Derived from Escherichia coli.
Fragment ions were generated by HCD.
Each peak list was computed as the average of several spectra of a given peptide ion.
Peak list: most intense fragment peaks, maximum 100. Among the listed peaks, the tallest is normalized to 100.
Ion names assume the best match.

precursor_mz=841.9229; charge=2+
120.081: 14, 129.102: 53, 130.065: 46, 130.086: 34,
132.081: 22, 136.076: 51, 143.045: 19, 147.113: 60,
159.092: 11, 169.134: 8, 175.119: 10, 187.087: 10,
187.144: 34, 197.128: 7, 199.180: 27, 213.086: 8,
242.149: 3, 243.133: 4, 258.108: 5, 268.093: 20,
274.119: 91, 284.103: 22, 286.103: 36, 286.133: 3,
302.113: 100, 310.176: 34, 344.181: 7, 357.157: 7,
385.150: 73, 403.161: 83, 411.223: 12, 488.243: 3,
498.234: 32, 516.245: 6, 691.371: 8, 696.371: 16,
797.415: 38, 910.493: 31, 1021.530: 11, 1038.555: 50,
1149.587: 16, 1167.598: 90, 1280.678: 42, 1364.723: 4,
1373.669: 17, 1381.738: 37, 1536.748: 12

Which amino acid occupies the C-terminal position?
Lysine, written K.

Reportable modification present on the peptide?
No, there is none to report.

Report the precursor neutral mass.
1681.831 Da, i.e. (m/z − 1.00728) × 2.

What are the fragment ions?
  147.11 y1
  310.18 y2
  411.22 y3
  696.37 y5
  797.42 y6
  910.49 y7
  1038.56 y8
  1167.60 y9
  1280.68 y10
  1381.74 y11
  691.37 y11^2+
  302.11 b2
  403.16 b3
  516.25 b4
  1373.67 b11
  129.10 y1-H2O
  130.09 y1-NH3
  1021.53 y8-NH3
  1149.59 y9-H2O
  284.10 b2-H2O
  385.15 b3-H2O
  498.23 b4-H2O
  274.12 a2
  488.24 a4
  242.15 QI internal
  243.13 IE internal
  258.11 EQ internal
  344.18 TIE internal
  136.08 immonium Y
  159.09 immonium W

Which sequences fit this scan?
DWTIEQITRETYK
Estimated probability: 99%

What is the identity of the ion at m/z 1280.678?
mz=1280.678; ion=y10; description=the last 10 residues (IEQITRETYK), charge 1+